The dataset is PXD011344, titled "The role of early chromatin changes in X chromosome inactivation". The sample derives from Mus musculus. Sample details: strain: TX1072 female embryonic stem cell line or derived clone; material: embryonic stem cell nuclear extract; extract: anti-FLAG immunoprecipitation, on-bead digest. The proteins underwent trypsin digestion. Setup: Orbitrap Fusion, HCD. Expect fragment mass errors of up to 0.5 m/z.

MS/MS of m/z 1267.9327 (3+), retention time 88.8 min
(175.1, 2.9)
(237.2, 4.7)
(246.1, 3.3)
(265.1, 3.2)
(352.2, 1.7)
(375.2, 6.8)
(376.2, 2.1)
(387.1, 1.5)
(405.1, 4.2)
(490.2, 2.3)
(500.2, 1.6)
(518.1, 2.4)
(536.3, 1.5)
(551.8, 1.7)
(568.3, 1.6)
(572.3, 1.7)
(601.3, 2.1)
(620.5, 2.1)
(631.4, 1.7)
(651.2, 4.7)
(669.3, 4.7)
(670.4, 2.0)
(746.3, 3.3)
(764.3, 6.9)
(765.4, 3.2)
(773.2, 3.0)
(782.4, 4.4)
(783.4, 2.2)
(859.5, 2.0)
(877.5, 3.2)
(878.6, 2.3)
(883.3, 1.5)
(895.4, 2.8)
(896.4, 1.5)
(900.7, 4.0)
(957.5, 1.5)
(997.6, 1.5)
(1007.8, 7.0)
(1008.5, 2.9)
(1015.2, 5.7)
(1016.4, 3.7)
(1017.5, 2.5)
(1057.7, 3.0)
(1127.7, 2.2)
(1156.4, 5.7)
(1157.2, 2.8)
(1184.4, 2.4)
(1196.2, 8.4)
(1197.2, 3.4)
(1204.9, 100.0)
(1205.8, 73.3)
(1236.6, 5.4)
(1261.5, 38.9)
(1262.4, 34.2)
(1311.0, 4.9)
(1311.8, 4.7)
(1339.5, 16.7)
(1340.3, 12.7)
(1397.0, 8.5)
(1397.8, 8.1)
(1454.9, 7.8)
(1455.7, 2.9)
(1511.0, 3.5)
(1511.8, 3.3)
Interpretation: TYSSDDILDDGVLPPTVTLSETSYQSERLEDEAR (99%)
Mass error: +0.3 ppm; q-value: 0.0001; Protein: LIM domain only 7 (Lmo7, A0AAQ4VMW3); Protein positions: 749-782; Precursor neutral mass: 3800.776 Da; Order not shown by the fragments: T1-Y2, S4-D6, P14-E30
Fragment assignments:
y1: 175.1
a2: 237.2
y2: 246.1
b2: 265.1
b3: 352.2
y3: 375.2
y3+i: 376.2
y4: 490.2
y5-H2O: 601.3
b6-H2O: 651.2
b6: 669.3
b6+i: 670.4
b7-H2O: 764.3
b7-H2O+i: 765.4
b7: 782.4
b7+i: 783.4
b8-H2O: 877.5
b8-H2O+i: 878.6
b8: 895.4
b8+i: 896.4
y21^2: 1204.9
y22^2: 1261.5
y23^2: 1311.0
y24^2: 1339.5
y25^2: 1397.0
y27^2: 1511.0